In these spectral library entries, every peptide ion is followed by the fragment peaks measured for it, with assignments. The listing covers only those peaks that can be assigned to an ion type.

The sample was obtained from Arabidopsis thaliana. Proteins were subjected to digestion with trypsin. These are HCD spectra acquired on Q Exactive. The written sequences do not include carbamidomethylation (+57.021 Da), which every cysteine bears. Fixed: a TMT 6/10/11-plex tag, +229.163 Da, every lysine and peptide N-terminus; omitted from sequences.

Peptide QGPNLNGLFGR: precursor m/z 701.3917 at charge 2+
{112.0862, 8} immonium R-NH3|{120.0802, 38} immonium F|{158.0915, 11} y(1)-NH3|{175.1180, 32} y(1)|{215.1131, 7} y(2)-NH3
{230.1689, 100} tag ion|{330.2318, 21} a(1)|{358.2266, 29} b(1)|{415.2498, 10} b(2)|{626.3449, 15} b(4)
{692.8798, 13} prec-NH3++|{739.4268, 8} b(5)|{853.4681, 7} b(6)|{910.4891, 20} b(7)|{987.5340, 11} y(9)
{995.5650, 7} a(8)|{1023.5721, 8} b(8)|{1044.5536, 30} y(10)
Conf.: firm

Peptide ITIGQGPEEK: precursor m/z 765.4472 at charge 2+
{230.1690, 100} tag ion|{315.2577, 18} a(1)|{343.2525, 23} b(1)|{376.2741, 28} y(1)|{444.2998, 20} b(2)
{505.3188, 7} y(2)|{731.4075, 8} y(4)|{788.4312, 11} y(5)|{973.5093, 8} y(7)
Conf.: firm

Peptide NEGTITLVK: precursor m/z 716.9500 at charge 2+
{230.1732, 100} tag ion|{344.2178, 8} b(1)|{376.2803, 51} y(1)|{475.3508, 9} y(2)|{631.3391, 14} b(4)
{958.5532, 13} b(7)
Conf.: firm

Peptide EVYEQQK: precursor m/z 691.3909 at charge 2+
{136.0759, 7} immonium Y|{230.1711, 100} tag ion|{331.2222, 23} a(1)|{359.2118, 58} b(1)|{376.2758, 40} y(1)
{430.2846, 13} a(2)|{458.2829, 34} b(2)|{504.3371, 25} y(2)|{615.3644, 9} y(3)-NH3|{621.3466, 23} b(3)
{632.3975, 17} y(3)|{750.3962, 26} b(4)|{761.4402, 16} y(4)|{878.4589, 19} b(5)|{879.4503, 16} b(5) M+1
{924.5082, 26} y(5)|{1006.5169, 10} b(6)|{1023.5787, 26} y(6)
Conf.: good